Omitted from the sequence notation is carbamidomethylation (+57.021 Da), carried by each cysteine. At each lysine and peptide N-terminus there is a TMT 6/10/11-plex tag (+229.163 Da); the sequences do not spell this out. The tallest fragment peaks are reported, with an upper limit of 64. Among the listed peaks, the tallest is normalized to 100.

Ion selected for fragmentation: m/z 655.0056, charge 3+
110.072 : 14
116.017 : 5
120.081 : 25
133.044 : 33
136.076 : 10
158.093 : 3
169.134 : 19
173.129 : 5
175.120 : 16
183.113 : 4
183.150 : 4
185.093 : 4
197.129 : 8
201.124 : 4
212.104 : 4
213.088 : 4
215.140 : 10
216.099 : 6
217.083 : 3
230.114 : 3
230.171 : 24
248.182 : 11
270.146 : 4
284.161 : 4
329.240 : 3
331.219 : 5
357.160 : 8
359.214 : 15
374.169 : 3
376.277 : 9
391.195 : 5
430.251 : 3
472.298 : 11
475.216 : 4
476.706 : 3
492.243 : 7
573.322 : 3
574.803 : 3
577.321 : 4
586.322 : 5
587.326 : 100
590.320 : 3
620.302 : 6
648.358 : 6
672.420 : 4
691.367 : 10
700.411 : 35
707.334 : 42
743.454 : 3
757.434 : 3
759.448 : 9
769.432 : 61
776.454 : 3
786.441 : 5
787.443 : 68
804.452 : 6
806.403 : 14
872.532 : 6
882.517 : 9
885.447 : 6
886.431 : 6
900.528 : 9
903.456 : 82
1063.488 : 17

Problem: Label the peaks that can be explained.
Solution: 587.33 is b3; 903.46 is y8; 787.44 is b5; 769.43 is b5-H2O; 707.33 is y6; 700.41 is b4; 133.04 is imm(C(cam)); 230.17 is intact tag; 169.13 is internal PV-CO; 1063.49 is y9; 175.12 is y1; 359.21 is b1; 806.40 is y7; 472.30 is b2; 882.52 is b6-H2O; 759.45 is a5; 900.53 is b6; 197.13 is internal PV; 357.16 is internal CPV; 492.24 is y4; 216.10 is internal SQ; 620.30 is y5; 885.45 is y8-H2O; 886.43 is y8-NH3; 872.53 is a6; 173.13 is internal IS-CO; 331.22 is a1; 391.20 is y3; 212.10 is internal QT-H2O; 183.11 is internal IS-H2O; 201.12 is internal IS; 672.42 is a4; 284.16 is internal PVS; 475.22 is y4-NH3; 230.11 is internal QT; 374.17 is y3-NH3; 217.08 is internal SE; 158.09 is y1-NH3

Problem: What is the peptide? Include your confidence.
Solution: ELN[Deamidated]ISICPVSQTSER
Conf.: 99%

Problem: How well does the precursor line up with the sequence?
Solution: The mass error is +1.0 ppm, as the calculated m/z is 655.0050.

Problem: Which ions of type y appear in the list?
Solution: y1, y3, y4, y5, y6, y7, y8 and y9.

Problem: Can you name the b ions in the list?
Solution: b1, b2, b3, b4, b5 and b6.

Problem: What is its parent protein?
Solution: Lysosomal alpha-mannosidase (Man2b1, O09159), residues 495 to 509.